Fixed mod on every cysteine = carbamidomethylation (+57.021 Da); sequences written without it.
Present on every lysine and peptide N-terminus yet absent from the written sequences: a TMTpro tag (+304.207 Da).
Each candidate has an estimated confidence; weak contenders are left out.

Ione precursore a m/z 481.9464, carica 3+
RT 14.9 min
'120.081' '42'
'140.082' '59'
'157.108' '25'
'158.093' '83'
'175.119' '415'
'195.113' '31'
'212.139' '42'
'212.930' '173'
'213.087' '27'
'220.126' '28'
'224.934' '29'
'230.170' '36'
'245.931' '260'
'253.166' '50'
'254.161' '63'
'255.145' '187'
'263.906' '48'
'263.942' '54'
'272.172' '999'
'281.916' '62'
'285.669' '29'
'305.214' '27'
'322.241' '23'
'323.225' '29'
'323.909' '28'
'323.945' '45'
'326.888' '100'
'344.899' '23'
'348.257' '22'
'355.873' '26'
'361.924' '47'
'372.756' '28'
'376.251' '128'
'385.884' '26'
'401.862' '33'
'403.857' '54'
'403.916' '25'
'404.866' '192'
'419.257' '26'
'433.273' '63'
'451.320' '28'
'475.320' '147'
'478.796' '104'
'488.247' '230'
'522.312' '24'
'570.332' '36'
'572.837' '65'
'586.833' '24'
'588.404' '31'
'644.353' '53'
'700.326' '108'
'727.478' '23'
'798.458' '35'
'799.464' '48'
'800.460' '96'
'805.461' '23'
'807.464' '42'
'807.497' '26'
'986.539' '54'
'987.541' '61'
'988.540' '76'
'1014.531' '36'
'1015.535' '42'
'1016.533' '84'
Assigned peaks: 175.119 y1, 272.172 y2, 488.247 y4, 700.326 y6, 376.251 b1, 475.320 b2, 588.404 b3, 372.756 b4++, 478.796 b6++, 522.312 b7++, 586.833 b8++, 157.108 y1-H2O, 158.093 y1-NH3, 254.161 y2-H2O, 255.145 y2-NH3, 727.478 b4-NH3, 348.257 a1, 213.087 int. PD, 305.214 whole tag
Best hit: AVLRPDSEPR [confident, 99%]
Modifications: only the fixed ones
Molecular formula: C56[13C]7H107N17[15N]2O19
Calculated mass: 1442.8166 Da
Precursor mass error: +0.5 ppm
Matched intensity: 52%
Cleavages seen: 8 of 9
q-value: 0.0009
Organism: Rattus norvegicus
Order not shown by the fragments: P5-D6

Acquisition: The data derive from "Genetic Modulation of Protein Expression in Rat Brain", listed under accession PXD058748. The sample derives from Rattus norvegicus. The protein sample was treated with trypsin for digestion. The instrument was Orbitrap Fusion, and the fragmentation method was HCD.